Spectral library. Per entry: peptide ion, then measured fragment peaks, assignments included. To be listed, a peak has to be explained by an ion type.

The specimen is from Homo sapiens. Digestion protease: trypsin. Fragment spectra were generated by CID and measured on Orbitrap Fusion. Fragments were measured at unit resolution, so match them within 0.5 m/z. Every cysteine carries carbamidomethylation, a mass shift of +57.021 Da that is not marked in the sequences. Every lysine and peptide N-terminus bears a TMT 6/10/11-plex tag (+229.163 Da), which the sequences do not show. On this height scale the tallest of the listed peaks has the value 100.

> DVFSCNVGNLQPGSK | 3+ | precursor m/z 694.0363
```text
(1052.1 4) [b7 M+1],
(1051.2 9) [b7],
(745.3 19) [y5 or y12²⁺],
(732.5 12) [b11²⁺],
(728.4 7) [y5-NH3],
(678.3 4) [b4],
(668.6 100) [b10²⁺],
(618.4 20) [y4 M+1],
(617.4 73) [y4],
(591.3 6) [b3],
(526.7 11) [b7²⁺],
(520.3 3) [y3],
(377.3 5) [y1 M+1],
(376.3 39) [y1],
(373.3 4) [y5²⁺],
(309.4 12) [y4²⁺]
```
ID confidence: 99%

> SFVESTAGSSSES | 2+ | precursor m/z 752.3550
```text
(1269.3 10) [b11],
(1182.3 16) [b10],
(1040.1 8) [y11],
(952.5 8) [b7 M+1],
(951.3 52) [b7],
(941.2 10) [y10],
(880.3 29) [b6],
(812.1 9) [y9],
(779.2 9) [b5],
(761.3 8) [b5-H2O],
(743.4 100) [p-H2O²⁺],
(725.5 55) [y8],
(693.4 12) [b4 M+1],
(692.3 29) [b4],
(624.2 18) [y7],
(563.4 21) [b3],
(553.2 19) [y6],
(409.1 10) [y4]
```
ID confidence: 99%